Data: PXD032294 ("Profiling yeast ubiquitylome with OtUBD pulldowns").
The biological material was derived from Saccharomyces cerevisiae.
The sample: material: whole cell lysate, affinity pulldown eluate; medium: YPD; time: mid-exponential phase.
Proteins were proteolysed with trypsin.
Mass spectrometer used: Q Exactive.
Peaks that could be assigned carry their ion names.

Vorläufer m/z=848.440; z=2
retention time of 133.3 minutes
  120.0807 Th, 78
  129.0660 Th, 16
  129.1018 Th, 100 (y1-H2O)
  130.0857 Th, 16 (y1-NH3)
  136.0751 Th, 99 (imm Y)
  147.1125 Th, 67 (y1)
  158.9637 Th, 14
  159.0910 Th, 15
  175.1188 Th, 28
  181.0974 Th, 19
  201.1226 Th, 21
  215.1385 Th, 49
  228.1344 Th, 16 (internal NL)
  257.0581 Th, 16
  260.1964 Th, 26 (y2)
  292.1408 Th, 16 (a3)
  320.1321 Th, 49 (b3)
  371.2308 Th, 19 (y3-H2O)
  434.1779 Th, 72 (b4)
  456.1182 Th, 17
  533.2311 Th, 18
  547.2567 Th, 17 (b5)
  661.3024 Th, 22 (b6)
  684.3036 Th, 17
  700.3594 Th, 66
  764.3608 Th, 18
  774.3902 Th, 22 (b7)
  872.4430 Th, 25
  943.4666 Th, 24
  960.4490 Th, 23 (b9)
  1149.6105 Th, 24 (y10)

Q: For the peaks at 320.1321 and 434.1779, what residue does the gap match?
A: Here the gap is 114.0458, a match for asparagine (N) with its residue mass of 114.0429.

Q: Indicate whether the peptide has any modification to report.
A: Yes. On the peptide: cyclisation to pyroglutamate on the N-terminus.

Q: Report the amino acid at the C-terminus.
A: Lysine [K].

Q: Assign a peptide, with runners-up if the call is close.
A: [-17.0265]-QAHNLNLGEYALELK (prob. 99%)

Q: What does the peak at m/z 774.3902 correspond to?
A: Peak m/z 774.3902 -> b7: the first 7 residues (QAHNLNL), charge 1+.

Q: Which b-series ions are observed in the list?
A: b3, b4, b5, b6, b7 and b9.

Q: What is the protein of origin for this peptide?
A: Trafficking protein particle complex II-specific subunit 130 (TRS130, Q03660), residues 663 to 677.